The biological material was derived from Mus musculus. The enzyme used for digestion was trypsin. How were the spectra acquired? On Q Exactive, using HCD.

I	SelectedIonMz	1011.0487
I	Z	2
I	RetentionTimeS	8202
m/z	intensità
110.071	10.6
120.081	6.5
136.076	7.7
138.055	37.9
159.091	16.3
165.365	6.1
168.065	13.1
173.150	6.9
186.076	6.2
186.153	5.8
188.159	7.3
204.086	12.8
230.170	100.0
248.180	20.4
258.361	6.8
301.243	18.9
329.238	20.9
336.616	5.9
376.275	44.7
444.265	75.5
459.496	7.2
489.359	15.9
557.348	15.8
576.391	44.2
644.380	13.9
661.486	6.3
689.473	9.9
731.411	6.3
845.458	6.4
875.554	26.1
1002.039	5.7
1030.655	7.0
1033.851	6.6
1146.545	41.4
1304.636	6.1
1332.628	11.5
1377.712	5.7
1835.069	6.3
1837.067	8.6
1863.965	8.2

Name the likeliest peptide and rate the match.
(+229.16)-VDISSNGEDWISLK(+229.16) - very high

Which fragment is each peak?
  159.091 W immonium
  230.170 intact tag
  301.243 a1
  329.238 b1
  376.275 y1
  444.265 b2
  489.359 y2
  557.348 b3
  576.391 y3
  644.380 b4
  689.473 y4
  731.411 b5
  845.458 b6
  875.554 y5
  1002.039 precursor-H2O++
  1146.545 b9
  1304.636 a10
  1332.628 b10
  1377.712 y10

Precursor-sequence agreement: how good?
Expected m/z 1011.0514; deviation -2.7 ppm.

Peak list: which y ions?
y1, y2, y3, y4, y5 and y10.

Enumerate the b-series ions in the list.
b1, b2, b3, b4, b5, b6, b9 and b10.